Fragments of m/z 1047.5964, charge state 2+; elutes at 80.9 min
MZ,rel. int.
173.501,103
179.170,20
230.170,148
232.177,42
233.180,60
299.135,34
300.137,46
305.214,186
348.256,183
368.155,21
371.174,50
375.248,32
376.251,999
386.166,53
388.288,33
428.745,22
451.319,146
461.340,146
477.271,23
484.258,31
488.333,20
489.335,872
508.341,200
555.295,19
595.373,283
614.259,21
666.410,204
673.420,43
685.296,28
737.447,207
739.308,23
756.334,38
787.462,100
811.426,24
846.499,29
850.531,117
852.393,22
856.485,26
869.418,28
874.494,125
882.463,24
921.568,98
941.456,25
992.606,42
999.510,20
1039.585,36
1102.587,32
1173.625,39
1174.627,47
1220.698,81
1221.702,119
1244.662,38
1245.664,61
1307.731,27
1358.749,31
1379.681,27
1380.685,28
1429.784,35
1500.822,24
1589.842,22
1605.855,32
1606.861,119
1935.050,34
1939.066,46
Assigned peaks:
internal PSN	299.135
internal PMA	300.137
whole tag	305.214
a1	348.256
internal PMAA	371.174
b1	376.251
internal PSNS	386.166
y1	451.319
a2	461.340
internal PMAAL	484.258
b2	489.335
y2	508.341
internal PMAALA	555.295
y3	595.373
internal PSNSPM	614.259
y4	666.410
b4	673.420
y5	737.447
b5	787.462
a6	846.499
y6	850.531
b6-H2O	856.485
b6	874.494
y7	921.568
y8	992.606
b8	1102.587
b9	1173.625
b9 13C	1174.627
y10	1220.698
y10 13C	1221.702
b10	1244.662
y11	1307.731
y14	1605.855
Peptide: (tmtpro)-ALPSNSPMAALAASGK(tmtpro)
ID confidence: secure
Elemental formula: C79[13C]14H158N20[15N]4O27S
Theoretical neutral mass: 2093.1800 Da
Error: -0.8 ppm
Bonds covered: 13 of 15
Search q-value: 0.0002
Taxon: Rattus norvegicus
Observed mass: 2093.178 Da

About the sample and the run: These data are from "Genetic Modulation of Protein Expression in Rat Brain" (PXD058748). The sample derives from Rattus norvegicus. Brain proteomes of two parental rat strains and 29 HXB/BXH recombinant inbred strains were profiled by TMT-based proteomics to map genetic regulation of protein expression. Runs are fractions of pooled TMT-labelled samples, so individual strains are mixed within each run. The sample: material: whole brain. Peptides were generated by digestion with trypsin. Mass spectrometer Orbitrap Fusion, fragmentation HCD.